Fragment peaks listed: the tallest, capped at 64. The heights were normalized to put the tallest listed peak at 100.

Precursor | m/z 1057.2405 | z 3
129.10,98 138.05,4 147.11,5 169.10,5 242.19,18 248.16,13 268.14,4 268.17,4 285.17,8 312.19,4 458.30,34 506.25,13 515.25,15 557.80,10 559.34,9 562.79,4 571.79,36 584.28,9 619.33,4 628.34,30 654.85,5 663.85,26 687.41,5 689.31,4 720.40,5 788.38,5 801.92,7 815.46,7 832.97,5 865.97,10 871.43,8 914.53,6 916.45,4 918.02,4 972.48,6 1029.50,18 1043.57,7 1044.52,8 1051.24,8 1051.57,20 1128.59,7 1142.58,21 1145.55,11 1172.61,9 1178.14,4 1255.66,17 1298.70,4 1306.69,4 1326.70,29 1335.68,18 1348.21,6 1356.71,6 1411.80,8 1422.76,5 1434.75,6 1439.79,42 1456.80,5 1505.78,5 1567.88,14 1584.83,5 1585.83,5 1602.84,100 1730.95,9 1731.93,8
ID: QRPSDTSVTGILALKPAVYEEVQQTPITK (firm, 98%)
Mods: none
Calculated mass: 3168.7030 Da
Precursor mass error: -1.1 ppm
Explained intensity: 91%
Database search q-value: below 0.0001
From protein: Inter-alpha-trypsin inhibitor heavy chain 3b, tandem duplicate 1 (LOC127372346, A0A8P4KPX1)
Precursor neutral mass: 3168.700 Da
Fragment assignments: {"y(1)-18": 129.10, "y(1)": 147.11, "internal-PA": 169.10, "internal-LK": 242.19, "y(2)": 248.16, "b(2)-17": 268.14, "internal-PAV": 268.17, "b(2)": 285.17, "internal-TPI": 312.19, "y(4)": 458.30, "b(10)-18^2+": 506.25, "b(10)^2+": 515.25, "y(5)": 559.34, "b(11)-18^2+": 562.79, "b(11)^2+": 571.79, "b(5)": 584.28, "b(12)-18^2+": 619.33, "b(12)^2+": 628.34, "b(13)-18^2+": 654.85, "b(13)^2+": 663.85, "y(6)": 687.41, "b(14)^2+": 720.40, "y(14)^2+": 801.92, "y(7)": 815.46, "b(16)^2+": 832.97, "y(15)^2+": 865.97, "b(8)": 871.43, "y(8)": 914.53, "b(18)^2+": 918.02, "b(9)": 972.48, "b(10)": 1029.50, "y(9)": 1043.57, "precursor-18^3+": 1051.24, "precursor-17^3+": 1051.57, "b(21)^2+": 1128.59, "b(11)": 1142.58, "y(10)": 1172.61, "b(22)^2+": 1178.14, "b(12)": 1255.66, "a(13)": 1298.70, "b(13)": 1326.70, "y(11)": 1335.68, "b(25)^2+": 1356.71, "a(14)": 1411.80, "b(14)-17": 1422.76, "y(12)": 1434.75, "b(14)": 1439.79, "y(13)": 1505.78, "b(15)": 1567.88, "y(14)-18": 1584.83, "y(14)-18 isotope": 1585.83, "y(14)": 1602.84}

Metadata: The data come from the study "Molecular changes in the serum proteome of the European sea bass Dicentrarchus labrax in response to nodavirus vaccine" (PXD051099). The sample analysed here came from Dicentrarchus labrax. Sample conditions: material: blood serum. Proteins were digested with trypsin. The mass spectrometer used for acquisition was Orbitrap Exploris 480.